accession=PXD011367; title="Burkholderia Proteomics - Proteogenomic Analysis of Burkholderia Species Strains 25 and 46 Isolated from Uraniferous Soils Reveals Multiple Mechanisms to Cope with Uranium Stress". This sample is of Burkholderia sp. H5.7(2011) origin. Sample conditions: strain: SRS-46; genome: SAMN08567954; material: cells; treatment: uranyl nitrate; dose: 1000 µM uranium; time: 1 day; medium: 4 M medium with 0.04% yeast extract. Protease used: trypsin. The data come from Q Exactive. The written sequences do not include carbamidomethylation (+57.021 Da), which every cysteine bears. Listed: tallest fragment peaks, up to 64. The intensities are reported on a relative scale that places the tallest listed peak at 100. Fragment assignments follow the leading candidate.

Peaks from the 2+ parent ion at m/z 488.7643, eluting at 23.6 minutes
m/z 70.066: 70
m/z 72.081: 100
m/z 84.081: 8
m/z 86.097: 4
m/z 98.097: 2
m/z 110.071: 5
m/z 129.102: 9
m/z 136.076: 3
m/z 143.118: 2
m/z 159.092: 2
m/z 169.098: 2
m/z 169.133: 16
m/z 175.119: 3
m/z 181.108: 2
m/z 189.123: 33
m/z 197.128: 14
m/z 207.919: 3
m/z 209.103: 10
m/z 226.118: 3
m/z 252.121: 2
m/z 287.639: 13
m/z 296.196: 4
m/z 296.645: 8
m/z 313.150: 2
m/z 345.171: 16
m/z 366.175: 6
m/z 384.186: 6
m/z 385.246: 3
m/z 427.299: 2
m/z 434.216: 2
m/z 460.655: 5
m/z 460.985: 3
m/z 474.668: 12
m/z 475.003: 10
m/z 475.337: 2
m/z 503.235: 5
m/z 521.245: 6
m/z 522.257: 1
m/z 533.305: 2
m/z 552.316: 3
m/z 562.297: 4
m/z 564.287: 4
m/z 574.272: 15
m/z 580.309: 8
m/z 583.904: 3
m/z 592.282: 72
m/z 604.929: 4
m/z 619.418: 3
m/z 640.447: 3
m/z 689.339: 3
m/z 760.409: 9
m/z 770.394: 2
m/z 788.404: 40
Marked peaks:
y2: 189.123
y4: 385.246
b2: 209.103
b5: 434.216
b6: 521.245
b7: 592.282
b7++: 296.645
b8: 689.339
b8++: 345.171
b9: 788.404
b6-H2O: 503.235
b6-H2O++: 252.121
b7-H2O: 574.272
b7-H2O++: 287.639
b9-H2O: 770.394
a2: 181.108
a7: 564.287
a9: 760.409
int. AP: 169.098
int. PV-CO: 169.133
int. PV: 197.128
int. PAG: 226.118
int. PVV: 296.196
int. PAGS: 313.150
int. PAGSA: 384.186
P immonium: 70.066
V immonium: 72.081
H immonium: 110.071
Matches:
* HAPAGSAPVVA	0.99
Monoisotopic mass: 975.5138 Da; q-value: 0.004; Peptide ends: one end was not made by the enzyme